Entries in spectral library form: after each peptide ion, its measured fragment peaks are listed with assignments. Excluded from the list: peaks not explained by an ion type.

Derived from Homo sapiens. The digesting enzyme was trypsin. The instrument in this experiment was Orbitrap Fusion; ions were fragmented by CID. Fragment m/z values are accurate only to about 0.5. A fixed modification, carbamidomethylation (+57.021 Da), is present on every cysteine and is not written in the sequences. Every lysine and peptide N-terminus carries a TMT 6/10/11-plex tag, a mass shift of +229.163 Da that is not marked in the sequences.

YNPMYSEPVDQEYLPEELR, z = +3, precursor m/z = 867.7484
417.14 5 y3
507.16 8 b2
643.29 100 y5
644.28 34 y5 M+1
646.34 4 y10^2
735.35 13 b4
736.34 7 b4 M+1
744.56 34 y12^2
756.34 25 y6
757.31 10 y6 M+1
842.05 41 b12^2
898.32 15 b5
899.29 9 b5 M+1
919.49 16 y7
920.51 9 y7 M+1
923.62 55 b13^2
971.04 5 b14-H2O^2
980.13 89 b14^2
985.39 6 b6
986.28 4 b6 M+1
1048.51 6 y8
1049.56 4 y8 M+1
1114.44 42 b7
1115.50 22 b7 M+1
1176.53 4 y9
1292.60 4 b9-H2O
1310.57 7 b9
1311.53 6 b9 M+1
1487.75 9 y12
1488.75 6 y12 M+1
Estimated confidence: 99%

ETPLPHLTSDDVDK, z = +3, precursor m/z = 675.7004
376.25 51 y1
452.81 100 b6^2 or y10^3
491.21 52 y2
509.37 73 b7^2
559.79 63 b8^2
590.40 37 y3
603.29 20 b9^2
660.79 56 b10^2
705.31 26 y4
718.29 57 b11^2
767.77 40 b12^2
820.37 26 y5
825.46 32 b13^2
907.41 52 y6
908.56 22 y6 M+1
1008.47 74 y7
1009.59 20 y7 M+1
1121.54 32 y8
Estimated confidence: 99%